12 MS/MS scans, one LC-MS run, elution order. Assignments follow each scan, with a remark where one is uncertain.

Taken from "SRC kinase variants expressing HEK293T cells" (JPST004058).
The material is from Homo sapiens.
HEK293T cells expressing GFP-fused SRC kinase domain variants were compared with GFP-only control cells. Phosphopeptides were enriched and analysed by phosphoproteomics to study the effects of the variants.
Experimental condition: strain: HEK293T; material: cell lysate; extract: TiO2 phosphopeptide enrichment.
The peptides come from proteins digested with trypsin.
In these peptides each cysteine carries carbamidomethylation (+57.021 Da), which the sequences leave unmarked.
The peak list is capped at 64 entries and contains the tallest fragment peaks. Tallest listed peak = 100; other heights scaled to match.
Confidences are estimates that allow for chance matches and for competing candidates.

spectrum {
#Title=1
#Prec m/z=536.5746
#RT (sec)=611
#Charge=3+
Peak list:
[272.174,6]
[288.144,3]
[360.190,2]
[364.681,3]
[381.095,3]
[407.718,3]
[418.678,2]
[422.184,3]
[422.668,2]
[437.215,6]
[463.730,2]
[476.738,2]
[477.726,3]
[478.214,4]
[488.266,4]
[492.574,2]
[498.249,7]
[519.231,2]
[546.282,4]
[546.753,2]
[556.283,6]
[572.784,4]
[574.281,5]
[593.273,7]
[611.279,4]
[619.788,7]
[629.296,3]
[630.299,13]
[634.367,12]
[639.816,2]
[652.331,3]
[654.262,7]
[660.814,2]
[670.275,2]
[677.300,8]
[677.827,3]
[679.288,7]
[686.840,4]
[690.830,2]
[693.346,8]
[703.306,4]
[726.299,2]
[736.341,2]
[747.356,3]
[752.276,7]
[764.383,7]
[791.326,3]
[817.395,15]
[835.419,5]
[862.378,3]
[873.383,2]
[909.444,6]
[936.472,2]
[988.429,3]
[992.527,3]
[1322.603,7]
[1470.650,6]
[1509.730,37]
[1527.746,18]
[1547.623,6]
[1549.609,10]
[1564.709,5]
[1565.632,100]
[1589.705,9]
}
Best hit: HLDAHTAAHSQS[Phospho]PR
Confidence: strong
Also possible: HLDAHTAAHS[Phospho]QSPR (very weak)
Formula: C63H99N24O24P
Residues whose order the peaks leave open: D3-A4, T6-A8, S10-S12, P13-R14
Annotation for the leading candidate:
* 817.395 = b8
* 630.299 = y12-H3PO4 2+
* 693.346 = y6-H3PO4
* 679.288 = y12 2+
* 654.262 = y5
* 764.383 = y7-H3PO4
* 619.788 = b12-H3PO4 2+
* 437.215 = b4
* 556.283 = y5-H3PO4
* 1470.650 = y13
* 272.174 = y2
* 835.419 = y8-H3PO4
* 574.281 = b5
* 546.282 = a5
* 686.840 = y13-H3PO4 2+
* 572.784 = y11-H3PO4 2+
* 791.326 = y6
* 477.726 = b9 2+
* 364.681 = b7-H2O 2+
* 670.275 = y12-H2O 2+
* 936.472 = y9-H3PO4

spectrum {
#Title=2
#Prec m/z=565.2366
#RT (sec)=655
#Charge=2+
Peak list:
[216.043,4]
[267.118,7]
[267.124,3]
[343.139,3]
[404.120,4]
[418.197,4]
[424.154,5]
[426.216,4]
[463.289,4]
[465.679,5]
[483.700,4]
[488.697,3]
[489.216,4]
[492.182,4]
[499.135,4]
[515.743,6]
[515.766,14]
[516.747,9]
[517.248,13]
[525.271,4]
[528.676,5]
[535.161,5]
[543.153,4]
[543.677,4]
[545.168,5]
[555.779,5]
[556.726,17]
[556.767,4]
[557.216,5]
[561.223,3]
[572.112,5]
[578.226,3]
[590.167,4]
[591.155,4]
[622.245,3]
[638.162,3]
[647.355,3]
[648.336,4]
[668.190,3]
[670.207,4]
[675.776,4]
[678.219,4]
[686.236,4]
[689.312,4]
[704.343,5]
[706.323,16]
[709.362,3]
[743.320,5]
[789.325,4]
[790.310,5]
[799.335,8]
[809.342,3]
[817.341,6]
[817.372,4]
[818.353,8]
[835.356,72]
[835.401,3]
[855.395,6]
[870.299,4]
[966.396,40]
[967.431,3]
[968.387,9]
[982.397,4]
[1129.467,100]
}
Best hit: YMEY[Phospho]STKK
Confidence: very strong
Formula: C47H73N10O18PS
Residues whose order the peaks leave open: S5-K7
Annotation:
* 1129.467 = precursor
* 835.356 = y6
* 966.396 = y7
* 556.726 = precursor-NH3 2+
* 706.323 = y5
* 267.118 = a2
* 817.341 = y6-H2O
* 424.154 = b3
* 492.182 = b7 2+
* 483.700 = y7 2+
* 591.155 = int(MEY[Phospho]S)
* 463.289 = y4
* 216.043 = imm(Y(ph))

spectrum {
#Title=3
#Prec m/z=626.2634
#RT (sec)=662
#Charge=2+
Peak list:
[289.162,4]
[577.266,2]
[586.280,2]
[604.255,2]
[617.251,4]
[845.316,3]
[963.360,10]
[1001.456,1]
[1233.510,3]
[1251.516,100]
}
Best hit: YSRPY[Phospho]TDNR
Confidence: moderate
Also possible: YSRPYT[Phospho]DNR (very weak)
Annotation for the leading candidate:
* 1251.516 = precursor
* 963.360 = b7
* 617.251 = precursor-H2O 2+
* 289.162 = y2
* 845.316 = y6
* 577.266 = precursor-H3PO4 2+

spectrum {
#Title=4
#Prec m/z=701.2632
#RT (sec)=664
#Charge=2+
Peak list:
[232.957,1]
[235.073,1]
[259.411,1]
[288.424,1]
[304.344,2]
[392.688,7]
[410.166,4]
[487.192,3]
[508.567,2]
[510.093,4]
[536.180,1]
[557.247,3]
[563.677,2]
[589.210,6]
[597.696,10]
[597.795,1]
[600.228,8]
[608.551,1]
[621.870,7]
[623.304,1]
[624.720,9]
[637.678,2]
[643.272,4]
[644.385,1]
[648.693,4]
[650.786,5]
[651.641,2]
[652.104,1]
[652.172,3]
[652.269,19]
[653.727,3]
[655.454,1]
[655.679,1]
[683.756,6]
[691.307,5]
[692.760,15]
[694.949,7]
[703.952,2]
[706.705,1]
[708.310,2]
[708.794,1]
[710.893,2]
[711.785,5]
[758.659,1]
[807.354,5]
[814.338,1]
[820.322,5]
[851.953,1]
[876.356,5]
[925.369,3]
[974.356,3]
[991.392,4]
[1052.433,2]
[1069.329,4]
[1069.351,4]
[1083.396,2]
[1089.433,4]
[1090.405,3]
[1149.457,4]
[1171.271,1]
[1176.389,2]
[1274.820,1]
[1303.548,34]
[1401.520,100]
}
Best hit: GPASDS[Phospho]ETEDASR
Confidence: strong
Also possible: GPASDSETEDAS[Phospho]R (very weak)
Formula: C50H81N16O29P
Residues whose order the peaks leave open: G1-A3, S4-D5, E7-D10, A11-R13
Annotation for the leading candidate:
* 1401.520 = precursor
* 652.269 = precursor-H3PO4 2+
* 692.760 = precursor-NH3 2+
* 876.356 = y8-H3PO4
* 807.354 = y7
* 991.392 = y9-H3PO4
* 410.166 = b5-H2O
* 1149.457 = y11-H3PO4
* 1069.329 = b10
* 974.356 = y8
* 1176.389 = y10
* 536.180 = y9-H2O 2+

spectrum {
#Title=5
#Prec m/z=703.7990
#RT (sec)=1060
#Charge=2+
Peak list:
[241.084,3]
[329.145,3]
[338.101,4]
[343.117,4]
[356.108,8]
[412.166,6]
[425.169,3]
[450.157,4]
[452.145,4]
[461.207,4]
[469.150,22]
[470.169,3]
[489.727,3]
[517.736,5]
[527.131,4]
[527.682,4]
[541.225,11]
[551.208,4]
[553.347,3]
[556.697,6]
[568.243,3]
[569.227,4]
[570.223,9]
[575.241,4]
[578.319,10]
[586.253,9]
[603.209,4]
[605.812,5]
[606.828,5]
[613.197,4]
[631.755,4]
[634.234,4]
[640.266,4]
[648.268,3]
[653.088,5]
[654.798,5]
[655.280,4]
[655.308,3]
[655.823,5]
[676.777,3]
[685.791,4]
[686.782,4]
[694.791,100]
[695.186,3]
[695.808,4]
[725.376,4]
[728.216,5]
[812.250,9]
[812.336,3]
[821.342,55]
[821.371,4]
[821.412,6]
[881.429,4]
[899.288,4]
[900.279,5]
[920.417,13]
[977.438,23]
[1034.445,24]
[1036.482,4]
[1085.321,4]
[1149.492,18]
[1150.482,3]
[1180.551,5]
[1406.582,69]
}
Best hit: QEDGGVY[Phospho]SSSGLK
Confidence: very strong
Formula: C55H88N15O26P
Residues whose order the peaks leave open: Q1-E2, S8-K13
Annotation:
* 694.791 = precursor-H2O 2+
* 1406.582 = precursor
* 821.342 = y7
* 1034.445 = y10
* 977.438 = y9
* 1149.492 = y11
* 920.417 = y8
* 578.319 = y6
* 586.253 = b6
* 812.250 = b7-NH3
* 356.108 = b3-NH3
* 654.798 = precursor-H3PO4 2+
* 517.736 = y10 2+
* 569.227 = b6-NH3
* 575.241 = y11 2+
* 899.288 = b8-NH3
* 241.084 = b2-NH3
* 568.243 = b6-H2O
* 329.145 = int(DGGV)

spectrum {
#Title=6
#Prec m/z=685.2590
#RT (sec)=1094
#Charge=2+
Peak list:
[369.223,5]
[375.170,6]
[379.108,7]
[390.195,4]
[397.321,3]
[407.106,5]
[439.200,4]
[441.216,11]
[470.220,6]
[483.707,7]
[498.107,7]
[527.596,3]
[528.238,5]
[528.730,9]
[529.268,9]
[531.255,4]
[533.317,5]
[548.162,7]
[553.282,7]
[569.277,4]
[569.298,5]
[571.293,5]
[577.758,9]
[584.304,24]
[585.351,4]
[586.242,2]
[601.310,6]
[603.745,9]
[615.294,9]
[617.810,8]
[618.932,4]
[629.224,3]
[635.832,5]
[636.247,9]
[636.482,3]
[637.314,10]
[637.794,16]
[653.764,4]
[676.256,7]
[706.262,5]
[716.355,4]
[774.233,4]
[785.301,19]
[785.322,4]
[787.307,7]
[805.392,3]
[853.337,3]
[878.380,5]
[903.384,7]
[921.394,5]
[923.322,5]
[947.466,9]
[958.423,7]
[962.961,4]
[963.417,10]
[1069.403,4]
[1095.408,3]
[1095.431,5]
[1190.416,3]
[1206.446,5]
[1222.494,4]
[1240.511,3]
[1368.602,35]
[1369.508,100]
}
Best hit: YY[Phospho]SCFQEHR
Confidence: strong
Formula: C57H77N16O20PS
Residues whose order the peaks leave open: S3-C4, E7-R9
Annotation:
* 1369.508 = precursor
* 441.216 = y3
* 963.417 = y7
* 379.108 = a2
* 676.256 = precursor-H2O 2+
* 1206.446 = y8
* 407.106 = b2
* 716.355 = y5
* 569.277 = y4

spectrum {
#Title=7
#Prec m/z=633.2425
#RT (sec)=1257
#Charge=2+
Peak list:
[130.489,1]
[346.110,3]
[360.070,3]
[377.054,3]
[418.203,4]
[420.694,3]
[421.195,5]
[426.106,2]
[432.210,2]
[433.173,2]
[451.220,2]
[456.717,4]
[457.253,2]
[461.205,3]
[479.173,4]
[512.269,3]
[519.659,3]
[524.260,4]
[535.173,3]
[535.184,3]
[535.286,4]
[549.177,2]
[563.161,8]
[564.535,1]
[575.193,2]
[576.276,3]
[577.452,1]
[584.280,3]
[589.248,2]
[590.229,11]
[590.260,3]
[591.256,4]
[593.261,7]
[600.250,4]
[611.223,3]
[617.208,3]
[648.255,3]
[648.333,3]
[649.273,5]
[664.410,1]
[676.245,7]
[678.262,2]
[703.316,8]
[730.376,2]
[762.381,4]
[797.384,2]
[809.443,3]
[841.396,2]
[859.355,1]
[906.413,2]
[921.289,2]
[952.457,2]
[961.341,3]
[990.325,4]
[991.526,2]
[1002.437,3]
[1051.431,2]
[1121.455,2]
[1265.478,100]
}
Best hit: [Gln->pyro-Glu]-QY[Phospho]AHIY[Phospho]ATR
Confidence: very strong
Formula: C51H74N14O20P2
Residues whose order the peaks leave open: Q1-A3, Y6-A7, T8-R9
Annotation:
* 1265.478 = precursor
* 590.229 = y4
* 703.316 = y5
* 563.161 = b4
* 676.245 = b5
* 990.325 = b7
* 420.694 = y6 2+
* 535.173 = a4
* 648.255 = a5
* 426.106 = b3

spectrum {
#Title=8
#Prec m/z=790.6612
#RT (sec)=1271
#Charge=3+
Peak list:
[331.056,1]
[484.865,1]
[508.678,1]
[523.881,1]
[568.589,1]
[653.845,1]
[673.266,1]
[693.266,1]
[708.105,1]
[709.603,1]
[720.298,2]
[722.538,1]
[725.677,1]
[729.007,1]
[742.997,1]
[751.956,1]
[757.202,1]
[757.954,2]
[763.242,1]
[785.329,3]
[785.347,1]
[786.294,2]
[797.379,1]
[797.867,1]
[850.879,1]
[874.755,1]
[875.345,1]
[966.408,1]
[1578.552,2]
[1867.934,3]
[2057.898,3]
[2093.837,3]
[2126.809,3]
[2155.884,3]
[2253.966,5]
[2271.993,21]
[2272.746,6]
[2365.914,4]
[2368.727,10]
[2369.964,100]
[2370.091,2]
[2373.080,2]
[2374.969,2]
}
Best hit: DVLLS[Phospho]S[Phospho]SSRTDDHHGTEEPK
Confidence: very weak
Also possible: DVLLS[Phospho]SSSRT[Phospho]DDHHGTEEPK (very weak); DVLLS[Phospho]SSS[Phospho]RTDDHHGTEEPK (very weak); DVLLS[Phospho]SS[Phospho]SRTDDHHGTEEPK (very weak)
Annotation for the leading candidate:
* 2369.964 = precursor
* 2126.809 = b18
* 2155.884 = y18
* 2057.898 = y18-H3PO4
* 797.379 = y7
* 875.345 = b15-H2O 2+

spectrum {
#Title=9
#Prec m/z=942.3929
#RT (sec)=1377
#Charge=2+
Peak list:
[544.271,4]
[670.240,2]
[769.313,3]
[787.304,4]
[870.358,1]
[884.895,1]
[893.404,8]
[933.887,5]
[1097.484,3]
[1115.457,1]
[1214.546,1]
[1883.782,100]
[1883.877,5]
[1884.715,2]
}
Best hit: KTS[Phospho]ASDVTNIY[Phospho]PGDAGK
Confidence: weak
Also possible: KTSAS[Phospho]DVTNIY[Phospho]PGDAGK (very weak); KT[Phospho]SASDVTNIY[Phospho]PGDAGK (very weak)
Annotation for the leading candidate:
* 1883.782 = precursor
* 893.404 = precursor-H3PO4 2+
* 933.887 = precursor-NH3 2+
* 787.304 = y7
* 544.271 = y6
* 1097.484 = b10
* 769.313 = b7
* 670.240 = b6
* 1115.457 = y10
* 1214.546 = y11
* 870.358 = b8

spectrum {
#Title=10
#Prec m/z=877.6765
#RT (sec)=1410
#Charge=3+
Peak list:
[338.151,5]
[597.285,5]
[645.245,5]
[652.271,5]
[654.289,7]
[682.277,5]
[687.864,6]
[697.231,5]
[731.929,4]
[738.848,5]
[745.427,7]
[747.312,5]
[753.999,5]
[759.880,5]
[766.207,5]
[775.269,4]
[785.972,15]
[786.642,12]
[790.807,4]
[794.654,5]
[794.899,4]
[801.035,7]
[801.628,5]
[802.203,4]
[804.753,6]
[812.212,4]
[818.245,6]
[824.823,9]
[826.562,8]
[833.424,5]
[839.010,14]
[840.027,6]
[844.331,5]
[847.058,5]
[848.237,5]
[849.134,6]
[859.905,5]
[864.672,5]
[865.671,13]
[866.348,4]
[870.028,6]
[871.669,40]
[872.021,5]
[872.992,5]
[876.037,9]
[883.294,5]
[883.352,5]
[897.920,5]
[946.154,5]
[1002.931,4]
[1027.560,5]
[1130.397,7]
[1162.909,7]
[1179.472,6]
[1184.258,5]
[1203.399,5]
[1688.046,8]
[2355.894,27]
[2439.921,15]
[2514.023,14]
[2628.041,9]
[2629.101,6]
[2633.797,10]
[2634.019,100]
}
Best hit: not identified

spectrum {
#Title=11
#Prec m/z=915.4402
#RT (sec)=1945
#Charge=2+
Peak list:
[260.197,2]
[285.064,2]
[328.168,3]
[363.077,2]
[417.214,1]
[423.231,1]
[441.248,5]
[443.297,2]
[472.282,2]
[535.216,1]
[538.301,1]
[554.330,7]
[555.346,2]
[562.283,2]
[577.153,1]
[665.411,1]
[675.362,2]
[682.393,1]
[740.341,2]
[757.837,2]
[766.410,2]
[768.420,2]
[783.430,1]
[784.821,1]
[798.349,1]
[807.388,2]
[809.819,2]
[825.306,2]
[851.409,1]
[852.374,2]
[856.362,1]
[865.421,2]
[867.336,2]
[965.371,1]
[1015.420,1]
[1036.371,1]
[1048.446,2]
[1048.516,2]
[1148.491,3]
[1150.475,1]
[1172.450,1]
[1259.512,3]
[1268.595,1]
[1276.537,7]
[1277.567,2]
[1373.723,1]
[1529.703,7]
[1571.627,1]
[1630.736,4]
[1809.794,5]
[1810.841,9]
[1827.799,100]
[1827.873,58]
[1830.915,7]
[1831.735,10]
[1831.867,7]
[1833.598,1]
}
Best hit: AQQLIQTY[Phospho]ELNETAK
Confidence: strong
Formula: C76H125N20O30P
Residues whose order the peaks leave open: A1-Q3, Y8-E9, N11-K15
Annotation:
* 1276.537 = y10
* 554.330 = b5
* 441.248 = b4
* 1259.512 = y10-NH3
* 328.168 = b3
* 1148.491 = y9
* 562.283 = y5
* 766.410 = b7-NH3
* 807.388 = y13-NH3 2+
* 675.362 = y6
* 783.430 = b7
* 682.393 = b6
* 1268.595 = b10
* 423.231 = b4-H2O

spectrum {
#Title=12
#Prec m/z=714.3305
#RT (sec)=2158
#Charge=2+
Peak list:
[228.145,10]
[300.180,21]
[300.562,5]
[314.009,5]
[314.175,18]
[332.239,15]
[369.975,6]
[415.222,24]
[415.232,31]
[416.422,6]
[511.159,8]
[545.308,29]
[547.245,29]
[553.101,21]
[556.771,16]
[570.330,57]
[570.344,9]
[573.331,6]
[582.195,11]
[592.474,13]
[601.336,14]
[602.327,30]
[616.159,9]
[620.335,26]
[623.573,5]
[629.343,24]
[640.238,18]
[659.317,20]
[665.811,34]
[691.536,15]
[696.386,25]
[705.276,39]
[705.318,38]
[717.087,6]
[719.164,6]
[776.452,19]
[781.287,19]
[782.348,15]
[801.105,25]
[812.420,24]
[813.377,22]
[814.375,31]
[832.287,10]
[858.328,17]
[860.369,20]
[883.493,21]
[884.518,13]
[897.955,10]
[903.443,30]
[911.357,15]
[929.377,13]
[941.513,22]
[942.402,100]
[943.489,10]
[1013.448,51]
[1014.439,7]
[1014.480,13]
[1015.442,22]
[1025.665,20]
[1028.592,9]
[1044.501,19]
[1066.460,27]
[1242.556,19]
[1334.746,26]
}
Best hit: SVDLAEY[Phospho]APNLR
Confidence: strong
Formula: C59H95N16O23P
Residues whose order the peaks leave open: S1-L4, P9-R12
Annotation:
* 942.402 = y7
* 570.330 = y5
* 1013.448 = y8
* 705.318 = precursor-H2O 2+
* 415.222 = b4
* 813.377 = y6
* 314.175 = int(LAE)
* 858.328 = b7
* 911.357 = b8-H2O
* 929.377 = b8